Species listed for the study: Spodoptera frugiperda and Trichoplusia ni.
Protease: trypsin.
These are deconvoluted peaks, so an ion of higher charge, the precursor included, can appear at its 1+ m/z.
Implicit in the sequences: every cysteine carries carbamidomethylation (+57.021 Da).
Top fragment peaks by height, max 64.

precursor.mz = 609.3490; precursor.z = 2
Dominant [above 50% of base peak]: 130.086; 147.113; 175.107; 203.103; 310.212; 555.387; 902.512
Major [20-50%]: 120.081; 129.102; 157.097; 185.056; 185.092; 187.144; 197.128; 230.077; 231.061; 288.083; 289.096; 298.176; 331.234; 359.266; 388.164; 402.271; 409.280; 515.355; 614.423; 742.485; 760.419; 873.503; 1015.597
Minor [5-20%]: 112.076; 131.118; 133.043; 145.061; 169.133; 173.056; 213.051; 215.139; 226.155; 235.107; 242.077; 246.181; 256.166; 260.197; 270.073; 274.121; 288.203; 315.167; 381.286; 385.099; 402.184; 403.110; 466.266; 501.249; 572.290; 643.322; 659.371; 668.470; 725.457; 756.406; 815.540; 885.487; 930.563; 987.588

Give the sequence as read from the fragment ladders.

The precursor is at m/z 609.3490, its charge is 2+, and its neutral mass is 1216.683 Da.

y series, C-terminal residue first, counted from water plus a proton (19.018):
y1 147.113: +128.095 = K
y2 260.197: +113.084 = L/I
y3 331.234: +71.037 = A
y4 402.271: +71.037 = A
y5 515.355: +113.084 = L/I
y6 614.423: +99.068 = V
y7 742.485: +128.062 = Q
y8 902.512: +160.027 = C(+57.02)
y9 1015.597: +113.085 = L/I
Gap from the last y ion to MH+: 202.09 = possibly A + M, or T + T

These steps get as far as [202.09 Da]LCQVLAALK, leaving the gaps open. Any L could be I.

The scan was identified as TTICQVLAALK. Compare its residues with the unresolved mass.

- TT: calculated 202.095, observed 202.09
Its calculated mass is 1216.685 Da, and the precursor gives 1216.683.

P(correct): 0.99
Ion assignments: 129.102 [y1-H2O] | 130.086 [y1-NH3] | 133.043 [imm(C(cam))] | 147.113 [y1] | 175.107 [a2] | 185.092 [b2-H2O] | 203.103 [b2] | 256.166 [int(LAA)] | 260.197 [y2] | 298.176 [b3-H2O] | 331.234 [y3] | 388.164 [int(CQV)] | 402.271 [y4] | 501.249 [int(ICQV)] | 515.355 [y5] | 614.423 [y6] | 725.457 [y7-NH3] | 742.485 [y7] | 885.487 [y8-NH3] | 902.512 [y8] | 1015.597 [y9]